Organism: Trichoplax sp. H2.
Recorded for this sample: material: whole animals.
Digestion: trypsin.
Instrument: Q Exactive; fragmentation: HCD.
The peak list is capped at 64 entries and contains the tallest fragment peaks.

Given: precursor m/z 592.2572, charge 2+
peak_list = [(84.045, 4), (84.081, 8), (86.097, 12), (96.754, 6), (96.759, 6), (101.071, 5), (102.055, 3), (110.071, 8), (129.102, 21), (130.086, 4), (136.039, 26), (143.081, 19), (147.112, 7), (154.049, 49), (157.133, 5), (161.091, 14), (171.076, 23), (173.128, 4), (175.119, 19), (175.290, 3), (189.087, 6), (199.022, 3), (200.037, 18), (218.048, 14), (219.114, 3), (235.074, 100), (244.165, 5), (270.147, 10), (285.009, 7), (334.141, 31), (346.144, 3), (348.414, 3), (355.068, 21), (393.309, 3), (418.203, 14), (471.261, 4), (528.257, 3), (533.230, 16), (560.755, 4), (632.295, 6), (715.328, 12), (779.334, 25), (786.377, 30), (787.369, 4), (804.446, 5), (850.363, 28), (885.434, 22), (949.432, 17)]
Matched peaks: 175.119 = y1; 418.203 = y3; 533.230 = y4; 632.295 = y5; 779.334 = y6; 850.363 = y7; 949.432 = y8; 235.074 = b2; 334.141 = b3; 715.328 = y6-CH4SO; 885.434 = y8-CH4SO; 171.076 = b2-CH4SO; 84.045 = immonium Q-NH3; 101.071 = immonium Q
Interpretation: SM(+15.99)VAM(+15.99)VDQDR (0.99)
Modifications: oxidation on M2 and oxidation on M5 | Elemental formula: C45H78N14O19S2 | Theoretical neutral mass: 1182.5009 Da | Precursor error: -0.9 ppm | Intensity explained: 49% | Backbone bonds with an ion: 7 of 9 | Measured neutral mass: 1182.500 Da | Order taken from the database: S1-M2, Q8-D9